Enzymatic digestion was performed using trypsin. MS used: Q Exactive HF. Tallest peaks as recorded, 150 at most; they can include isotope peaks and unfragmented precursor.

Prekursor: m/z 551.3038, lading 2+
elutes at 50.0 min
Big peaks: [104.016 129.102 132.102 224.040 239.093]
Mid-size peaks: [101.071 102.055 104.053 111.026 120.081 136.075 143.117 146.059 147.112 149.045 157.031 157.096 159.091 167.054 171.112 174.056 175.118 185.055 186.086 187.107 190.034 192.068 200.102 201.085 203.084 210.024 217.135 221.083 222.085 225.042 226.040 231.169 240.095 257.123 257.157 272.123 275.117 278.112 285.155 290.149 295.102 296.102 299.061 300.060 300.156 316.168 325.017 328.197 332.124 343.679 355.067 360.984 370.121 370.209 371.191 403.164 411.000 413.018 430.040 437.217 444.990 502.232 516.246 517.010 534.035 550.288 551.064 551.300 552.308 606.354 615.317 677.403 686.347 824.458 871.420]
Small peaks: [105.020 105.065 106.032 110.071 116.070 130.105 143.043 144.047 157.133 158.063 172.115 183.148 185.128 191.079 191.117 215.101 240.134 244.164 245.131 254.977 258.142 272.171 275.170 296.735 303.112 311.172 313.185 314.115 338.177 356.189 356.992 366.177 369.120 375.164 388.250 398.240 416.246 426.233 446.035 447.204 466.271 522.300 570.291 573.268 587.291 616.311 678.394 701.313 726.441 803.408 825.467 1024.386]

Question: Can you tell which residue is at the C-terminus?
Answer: It is leucine or isoleucine (L/I).

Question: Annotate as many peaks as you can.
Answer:
101.071,Q immonium
102.055,E immonium
104.053,M immonium
132.102,y1
143.117,a2
171.112,b2
172.115,b2 isotope
231.169,y2
300.156,b3
371.191,b4
398.240,y4-H2O
416.246,y4
502.232,b5
551.300,p 2+
615.317,b6
686.347,b7
871.420,b9

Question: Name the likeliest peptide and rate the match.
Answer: VAEAMLAQGVL 0.99

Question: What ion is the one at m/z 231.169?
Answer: That's y2 at m/z 231.169, in other words the last 2 residues (VL), charge 1+.